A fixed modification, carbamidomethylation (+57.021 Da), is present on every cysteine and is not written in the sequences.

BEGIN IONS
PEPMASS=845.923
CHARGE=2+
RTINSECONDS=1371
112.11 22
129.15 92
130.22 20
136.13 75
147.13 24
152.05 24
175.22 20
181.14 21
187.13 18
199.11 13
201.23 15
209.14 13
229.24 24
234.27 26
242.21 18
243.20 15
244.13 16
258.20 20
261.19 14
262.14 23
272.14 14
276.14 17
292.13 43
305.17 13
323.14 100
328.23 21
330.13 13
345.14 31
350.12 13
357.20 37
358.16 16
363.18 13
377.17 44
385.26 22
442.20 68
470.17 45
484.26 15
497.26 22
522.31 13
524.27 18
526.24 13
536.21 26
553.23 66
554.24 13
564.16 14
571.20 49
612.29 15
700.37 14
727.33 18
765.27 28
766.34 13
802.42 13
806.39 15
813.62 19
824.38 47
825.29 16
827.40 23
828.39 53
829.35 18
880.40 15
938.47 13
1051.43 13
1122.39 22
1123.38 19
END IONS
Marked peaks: 147.13 = y1 +K; 522.31 = y4 +NW[+3.9949]A; 765.27 = y7 +GGE; 880.40 = y8 +D; 1122.39 = y10 +NQ; 242.21 = b2 +LK; 357.20 = b3 +D; 470.17 = b4 +L; 442.20 = a4; 766.34 = y7 isotope; 1123.38 = y10 isotope
Proposed sequence: LKDLVNQDGGENW[+3.9949]AK
Estimated probability: 0.40

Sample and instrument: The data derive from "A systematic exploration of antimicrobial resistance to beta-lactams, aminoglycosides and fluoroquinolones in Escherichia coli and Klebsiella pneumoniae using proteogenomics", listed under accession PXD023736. This sample is of Escherichia coli origin. Digestion: trypsin. Instrument and fragmentation method: Orbitrap Fusion Lumos, HCD. Low-resolution MS/MS; allow 0.5 m/z on fragment masses.